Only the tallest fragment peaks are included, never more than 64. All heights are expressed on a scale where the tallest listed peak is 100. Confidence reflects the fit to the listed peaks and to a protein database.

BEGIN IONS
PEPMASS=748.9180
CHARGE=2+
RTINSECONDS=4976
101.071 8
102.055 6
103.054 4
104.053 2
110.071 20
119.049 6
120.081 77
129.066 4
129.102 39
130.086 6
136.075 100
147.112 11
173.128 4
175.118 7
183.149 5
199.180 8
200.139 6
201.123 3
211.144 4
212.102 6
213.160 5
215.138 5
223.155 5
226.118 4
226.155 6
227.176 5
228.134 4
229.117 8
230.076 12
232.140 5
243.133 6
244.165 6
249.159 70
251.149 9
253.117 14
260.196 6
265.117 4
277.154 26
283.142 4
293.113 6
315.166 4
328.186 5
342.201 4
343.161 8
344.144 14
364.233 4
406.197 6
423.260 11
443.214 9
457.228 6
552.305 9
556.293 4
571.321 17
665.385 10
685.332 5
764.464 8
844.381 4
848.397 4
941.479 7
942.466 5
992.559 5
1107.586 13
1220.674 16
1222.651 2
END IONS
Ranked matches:
- YLLDDLVLEYIK: almost certain
Mods: none; Chemical formula: C72H113N13O21; Monoisotopic mass: 1495.8174 Da; Precursor mass error: +2.7 ppm; Explained intensity: 59%; Bond coverage: 8 of 11; Source protein: Nicotinamide-nucleotide adenylyltransferase (Nmnat, Q9VC03); Protein positions: 266-277; Organism: Drosophila melanogaster; Residues the ladder does not order: Y1-L2, D5-V7
Peaks accounted for:
102.055  Imm-E
129.102  y1-H2O
130.086  y1-NH3
136.075  Imm-Y
147.112  y1
199.180  int. LL-CO
201.123  int. LD-CO
213.160  int. LV
215.138  int. LE-CO
227.176  int. LL
229.117  int. LD
243.133  int. LE
249.159  a2
260.196  y2
265.117  int. EY-CO
277.154  b2
293.113  int. EY
328.186  int. DLV
342.201  int. LLD
344.144  int. LDD
406.197  int. LEY
423.260  y3
443.214  int. DDLV
457.228  int. LLDD
552.305  y4
665.385  y5
992.559  y8
1107.586  y9
1220.674  y10

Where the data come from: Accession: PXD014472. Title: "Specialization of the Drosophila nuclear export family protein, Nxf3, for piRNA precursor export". Sample species: Drosophila melanogaster. Sample conditions: strain: w1118; material: ovary; genotype: wild type (control); time: 3-5 days old; treatment: Nxf3 immunoprecipitation; extract: anti-Nxf3 immunoprecipitate, on-bead trypsin digest. Cleaved with trypsin. MS/MS on Q Exactive HF, fragmentation by HCD.